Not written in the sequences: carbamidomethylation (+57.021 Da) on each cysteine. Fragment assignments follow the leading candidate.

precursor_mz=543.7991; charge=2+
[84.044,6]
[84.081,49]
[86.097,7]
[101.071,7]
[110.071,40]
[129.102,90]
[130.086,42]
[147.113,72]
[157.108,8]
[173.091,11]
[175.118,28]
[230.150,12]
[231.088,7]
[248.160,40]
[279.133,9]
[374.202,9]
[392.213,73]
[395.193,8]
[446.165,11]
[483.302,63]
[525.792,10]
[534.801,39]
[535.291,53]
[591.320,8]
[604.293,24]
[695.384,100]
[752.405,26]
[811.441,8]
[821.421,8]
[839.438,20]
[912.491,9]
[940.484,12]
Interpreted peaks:
147.113 → y1 +K
248.160 → y2 +T
392.213 → y4 +GS
604.293 → y6 +PD
483.302 → b4
695.384 → b6 +PD
752.405 → b7 +G
839.438 → b8 +S
940.484 → b9 +T
129.102 → y1-H2O
130.086 → y1-NH3
230.150 → y2-H2O
374.202 → y4-H2O
821.421 → b8-H2O
811.441 → a8
912.491 → a9
84.044 → Imm-Q-NH3
84.081 → Imm-K-NH3
101.071 → Imm-Q
Match: RVVQPDGSTK
Estimated confidence: 0.99
PTMs: none; Chemical formula: C45H79N15O16; Precursor error: +0.7 ppm; Matched intensity: 74%; Bond coverage: 5 of 9; From protein: J domain-containing protein (A0A7M7IRE2); Location: 210-219; Order taken from the database: R1-Q4, P5-D6

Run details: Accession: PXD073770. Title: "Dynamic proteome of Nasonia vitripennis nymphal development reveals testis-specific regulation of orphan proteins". Species sampled: Nasonia vitripennis. For digestion, trypsin was used. Note that the instrument was Q Exactive HF.